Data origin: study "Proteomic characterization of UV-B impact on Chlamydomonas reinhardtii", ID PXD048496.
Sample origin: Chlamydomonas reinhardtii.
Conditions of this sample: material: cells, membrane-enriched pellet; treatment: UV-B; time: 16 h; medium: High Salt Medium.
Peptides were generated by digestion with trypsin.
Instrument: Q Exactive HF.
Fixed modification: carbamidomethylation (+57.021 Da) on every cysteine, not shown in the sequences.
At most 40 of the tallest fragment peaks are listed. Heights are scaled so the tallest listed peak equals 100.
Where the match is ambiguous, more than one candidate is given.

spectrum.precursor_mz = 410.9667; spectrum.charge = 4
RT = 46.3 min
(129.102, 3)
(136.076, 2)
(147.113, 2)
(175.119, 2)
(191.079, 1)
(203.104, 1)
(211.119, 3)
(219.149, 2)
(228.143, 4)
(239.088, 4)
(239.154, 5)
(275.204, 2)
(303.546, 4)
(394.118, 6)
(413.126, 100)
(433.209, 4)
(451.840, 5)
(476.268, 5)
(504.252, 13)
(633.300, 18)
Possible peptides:
  ARFEELNMDLFKK | 0.90
Modifications: none
Precursor error: -0.9 ppm
Explained intensity: 24%
Backbone bonds with an ion: 5 of 12
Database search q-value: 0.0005
Measured neutral mass: 1639.838 Da
Order not fixed by the main ion series: A1-R2, F3-E4, L6-F11
Matched peaks: 147.11 (y1 +K) | 275.20 (y2 +K) | 228.14 (b2 +AR) | 504.25 (b4 +FE) | 633.30 (b5 +E) | 129.10 (y1-H2O) | 211.12 (b2-NH3)